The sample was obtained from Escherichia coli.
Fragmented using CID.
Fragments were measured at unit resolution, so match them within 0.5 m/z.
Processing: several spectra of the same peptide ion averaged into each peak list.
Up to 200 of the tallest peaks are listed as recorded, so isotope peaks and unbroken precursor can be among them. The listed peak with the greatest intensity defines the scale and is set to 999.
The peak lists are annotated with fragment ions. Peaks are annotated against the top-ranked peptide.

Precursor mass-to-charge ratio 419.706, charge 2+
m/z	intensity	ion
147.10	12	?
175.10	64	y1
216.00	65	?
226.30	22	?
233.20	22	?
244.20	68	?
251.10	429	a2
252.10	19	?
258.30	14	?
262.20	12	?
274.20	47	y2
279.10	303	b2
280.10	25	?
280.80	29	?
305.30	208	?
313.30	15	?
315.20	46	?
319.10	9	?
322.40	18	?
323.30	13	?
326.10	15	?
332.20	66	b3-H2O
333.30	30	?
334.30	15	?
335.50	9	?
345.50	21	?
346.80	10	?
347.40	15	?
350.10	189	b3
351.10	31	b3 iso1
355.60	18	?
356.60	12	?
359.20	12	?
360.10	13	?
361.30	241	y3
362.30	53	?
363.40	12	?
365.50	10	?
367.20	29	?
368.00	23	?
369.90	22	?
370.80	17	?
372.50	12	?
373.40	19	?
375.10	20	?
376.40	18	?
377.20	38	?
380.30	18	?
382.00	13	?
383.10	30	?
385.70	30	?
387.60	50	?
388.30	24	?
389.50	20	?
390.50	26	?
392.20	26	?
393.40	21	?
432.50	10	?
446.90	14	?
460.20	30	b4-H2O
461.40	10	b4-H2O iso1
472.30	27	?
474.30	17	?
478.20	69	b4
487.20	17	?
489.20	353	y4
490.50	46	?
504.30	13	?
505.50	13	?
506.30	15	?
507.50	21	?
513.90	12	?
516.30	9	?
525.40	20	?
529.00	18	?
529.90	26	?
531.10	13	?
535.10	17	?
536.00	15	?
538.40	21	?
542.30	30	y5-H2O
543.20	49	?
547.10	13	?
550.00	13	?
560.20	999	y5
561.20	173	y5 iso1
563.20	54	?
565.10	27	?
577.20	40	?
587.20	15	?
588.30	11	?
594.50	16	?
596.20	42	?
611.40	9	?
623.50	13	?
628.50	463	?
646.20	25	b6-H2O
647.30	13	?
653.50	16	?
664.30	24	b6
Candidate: DYAQSVR (very high)
Chemical formula: C35H55N11O13 | Calculated mass: 837.3981 Da | Bond coverage: 5 of 6 | Residues the ladder does not order: D1-Y2